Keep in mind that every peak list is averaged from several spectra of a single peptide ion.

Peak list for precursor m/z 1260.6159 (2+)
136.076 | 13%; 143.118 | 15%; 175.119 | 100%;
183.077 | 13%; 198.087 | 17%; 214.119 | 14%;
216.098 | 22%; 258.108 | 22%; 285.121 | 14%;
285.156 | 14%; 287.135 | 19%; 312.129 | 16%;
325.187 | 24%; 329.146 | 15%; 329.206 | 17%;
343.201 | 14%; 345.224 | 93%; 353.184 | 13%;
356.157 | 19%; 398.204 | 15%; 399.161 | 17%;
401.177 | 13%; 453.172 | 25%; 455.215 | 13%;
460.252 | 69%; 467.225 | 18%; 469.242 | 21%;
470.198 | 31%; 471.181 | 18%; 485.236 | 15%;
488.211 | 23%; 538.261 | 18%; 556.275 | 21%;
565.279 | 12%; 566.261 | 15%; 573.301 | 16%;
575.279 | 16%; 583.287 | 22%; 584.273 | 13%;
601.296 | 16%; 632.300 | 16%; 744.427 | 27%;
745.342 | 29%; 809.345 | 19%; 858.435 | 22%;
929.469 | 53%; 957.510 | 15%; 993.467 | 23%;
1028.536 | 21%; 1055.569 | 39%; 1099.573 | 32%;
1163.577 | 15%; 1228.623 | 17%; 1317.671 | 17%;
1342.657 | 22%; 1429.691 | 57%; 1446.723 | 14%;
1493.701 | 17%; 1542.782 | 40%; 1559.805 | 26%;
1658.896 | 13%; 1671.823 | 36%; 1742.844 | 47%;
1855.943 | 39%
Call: ASGANSILAELSNEAVALSM(+15.99)DDAVR (secure)
Formula: C103H174N30O41S
Matched intensity: 63%
From protein: 3-hydroxy-5-phosphonooxypentane-2,4-dione thiolase (lsrF, P76143)
Protein positions: 108-132
Species: Escherichia coli
Matched peaks:
136.076 | 13% <?>; 143.118 | 15% <?>; 175.119 | 100% <y1>;
183.077 | 13% <?>; 198.087 | 17% <b3-18>; 214.119 | 14% <?>;
216.098 | 22% <b3>; 258.108 | 22% <?>; 285.121 | 14% <?>;
285.156 | 14% <?>; 287.135 | 19% <b4>; 312.129 | 16% <?>;
325.187 | 24% <?>; 329.146 | 15% <?>; 329.206 | 17% <?>;
343.201 | 14% <?>; 345.224 | 93% <y3>; 353.184 | 13% <?>;
356.157 | 19% <?>; 398.204 | 15% <?>; 399.161 | 17% <?>;
401.177 | 13% <b5>; 453.172 | 25% <?>; 455.215 | 13% <?>;
460.252 | 69% <y4>; 467.225 | 18% <?>; 469.242 | 21% <?>;
470.198 | 31% <b6-18>; 471.181 | 18% <b6-17>; 485.236 | 15% <?>;
488.211 | 23% <b6>; 538.261 | 18% <?>; 556.275 | 21% <?>;
565.279 | 12% <?>; 566.261 | 15% <?>; 573.301 | 16% <a7>;
575.279 | 16% <y5>; 583.287 | 22% <b7-18>; 584.273 | 13% <b7-17>;
601.296 | 16% <b7>; 632.300 | 16% <?>; 744.427 | 27% <?>;
745.342 | 29% <y7-64>; 809.345 | 19% <y7>; 858.435 | 22% <y8-64>;
929.469 | 53% <y9-64>; 957.510 | 15% <?>; 993.467 | 23% <y9>;
1028.536 | 21% <y10-64>; 1055.569 | 39% <?>; 1099.573 | 32% <y11-64>;
1163.577 | 15% <y11>; 1228.623 | 17% <b13>; 1317.671 | 17% <?>;
1342.657 | 22% <y13-64>; 1429.691 | 57% <y14-64>; 1446.723 | 14% <?>;
1493.701 | 17% <y14>; 1542.782 | 40% <y15-64>; 1559.805 | 26% <?>;
1658.896 | 13% <?>; 1671.823 | 36% <y16-64>; 1742.844 | 47% <y17-64>;
1855.943 | 39% <y18-64>

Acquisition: The sample was taken from Escherichia coli. The fragmentation method was HCD.